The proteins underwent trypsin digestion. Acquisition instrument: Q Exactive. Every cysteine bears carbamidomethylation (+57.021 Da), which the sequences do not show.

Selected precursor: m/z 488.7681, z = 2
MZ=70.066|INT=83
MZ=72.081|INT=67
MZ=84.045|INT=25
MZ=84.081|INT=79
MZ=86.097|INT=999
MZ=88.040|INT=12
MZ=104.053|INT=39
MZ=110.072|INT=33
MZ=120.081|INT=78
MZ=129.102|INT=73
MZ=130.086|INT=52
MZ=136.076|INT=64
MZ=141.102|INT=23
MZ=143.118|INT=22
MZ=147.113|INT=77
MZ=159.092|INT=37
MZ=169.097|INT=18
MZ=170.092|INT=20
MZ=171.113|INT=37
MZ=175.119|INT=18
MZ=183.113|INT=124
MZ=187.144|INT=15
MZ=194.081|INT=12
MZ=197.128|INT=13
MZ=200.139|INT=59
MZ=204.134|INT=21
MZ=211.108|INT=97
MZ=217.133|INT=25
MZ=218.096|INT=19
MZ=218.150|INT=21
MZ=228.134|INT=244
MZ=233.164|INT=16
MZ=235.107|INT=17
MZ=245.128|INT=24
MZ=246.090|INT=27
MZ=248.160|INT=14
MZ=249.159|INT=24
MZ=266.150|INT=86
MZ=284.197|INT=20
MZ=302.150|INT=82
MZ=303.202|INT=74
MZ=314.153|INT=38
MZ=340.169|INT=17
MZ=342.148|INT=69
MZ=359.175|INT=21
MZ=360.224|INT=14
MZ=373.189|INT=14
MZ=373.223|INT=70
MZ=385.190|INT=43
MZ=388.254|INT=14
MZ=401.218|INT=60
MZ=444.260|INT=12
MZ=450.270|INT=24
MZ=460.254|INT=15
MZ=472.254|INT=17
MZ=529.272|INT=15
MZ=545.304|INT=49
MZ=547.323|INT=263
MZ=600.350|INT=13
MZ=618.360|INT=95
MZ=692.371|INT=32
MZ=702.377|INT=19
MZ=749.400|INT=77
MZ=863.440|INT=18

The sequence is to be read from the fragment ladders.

The precursor's neutral mass is 975.522 Da, given m/z 488.7681 and charge 2+.

y ladder, starting at 19.018 for water plus a proton, read from the C-terminus:
y1 147.113: +128.095 = K
y? 303.202: +156.089 = a gap, perhaps R, or G + V
y? 450.270: +147.068 = F
y? 547.323: +97.053 = P
y? 618.360: +71.037 = A
y? 749.400: +131.040 = M
y? 863.440: +114.040 = N
Step from the last y ion to MH+: 113.09 = L/I

Start at 1.007 (a proton) and follow the b series from the N-terminus:
b2 228.134: +227.127 = a gap, perhaps A + R, or L/I + N, or Q + V
b3 359.175: +131.041 = M

That gives LNMAPF<gap 156.089>K; these steps do not settle the rest. Mass does not tell L from I, so L stands for either.

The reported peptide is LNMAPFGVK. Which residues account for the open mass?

The gap of 156.089 is GV, calculated 156.090.
The peptide's calculated mass is 975.521 Da.

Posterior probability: 0.99
Interpreted peaks: 147.113: y1, 303.202: y3, 450.270: y4, 547.323: y5, 618.360: y6, 749.400: y7, 863.440: y8, 228.134: b2, 359.175: b3, 129.102: y1-H2O, 130.086: y1-NH3, 211.108: b2-NH3, 342.148: b3-NH3, 200.139: a2, 141.102: internal AP-CO, 169.097: internal AP, 217.133: internal PF-CO, 218.096: internal NM-CO, 245.128: internal PF, 246.090: internal NM, 302.150: internal PFG, 373.189: internal APFG, 401.218: internal PFGV, 70.066: imm(P), 72.081: imm(V), 84.081: imm(K-NH3), 86.097: imm(L/I), 104.053: imm(M), 120.081: imm(F)